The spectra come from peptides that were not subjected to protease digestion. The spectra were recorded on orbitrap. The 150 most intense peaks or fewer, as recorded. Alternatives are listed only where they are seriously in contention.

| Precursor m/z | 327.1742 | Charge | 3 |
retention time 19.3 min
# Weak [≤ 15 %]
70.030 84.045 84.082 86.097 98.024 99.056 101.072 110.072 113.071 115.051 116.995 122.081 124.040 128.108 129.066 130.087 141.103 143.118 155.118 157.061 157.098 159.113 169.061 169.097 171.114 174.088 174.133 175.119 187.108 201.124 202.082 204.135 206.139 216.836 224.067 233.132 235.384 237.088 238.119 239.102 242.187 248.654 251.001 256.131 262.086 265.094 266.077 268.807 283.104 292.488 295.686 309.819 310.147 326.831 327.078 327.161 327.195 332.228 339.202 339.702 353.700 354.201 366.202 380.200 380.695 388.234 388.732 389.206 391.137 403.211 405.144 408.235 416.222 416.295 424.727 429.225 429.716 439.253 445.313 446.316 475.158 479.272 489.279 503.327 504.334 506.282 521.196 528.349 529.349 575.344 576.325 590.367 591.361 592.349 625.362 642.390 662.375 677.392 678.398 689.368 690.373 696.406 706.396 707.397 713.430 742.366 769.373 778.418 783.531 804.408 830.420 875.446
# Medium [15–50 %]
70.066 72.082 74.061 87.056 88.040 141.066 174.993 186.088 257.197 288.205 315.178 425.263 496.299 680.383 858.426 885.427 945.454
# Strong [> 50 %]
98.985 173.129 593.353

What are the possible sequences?
NANSPAHLR, 0.99

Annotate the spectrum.
* 593.353 = y5
* 425.263 = y3
* 87.056 = a1
* 680.383 = y6
* 496.299 = y4
* 70.066 = imm. P
* 288.205 = y2
* 186.088 = b2
* 389.206 = y7-NH3²⁺
* 175.119 = y1
* 110.072 = imm. H
* 169.061 = b2-NH3
* 86.097 = imm. L/I
* 248.654 = y4²⁺
* 283.104 = b3-NH3
* 662.375 = y6-H2O
* 238.119 = int(SPA-H2O)
* 576.325 = y5-NH3
* 408.235 = y3-NH3
* 479.272 = y4-NH3
* 256.131 = int(SPA)
* 424.727 = y8-NH3²⁺

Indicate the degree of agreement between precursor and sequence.
We calculate m/z 327.1738, so the error is +1.3 ppm.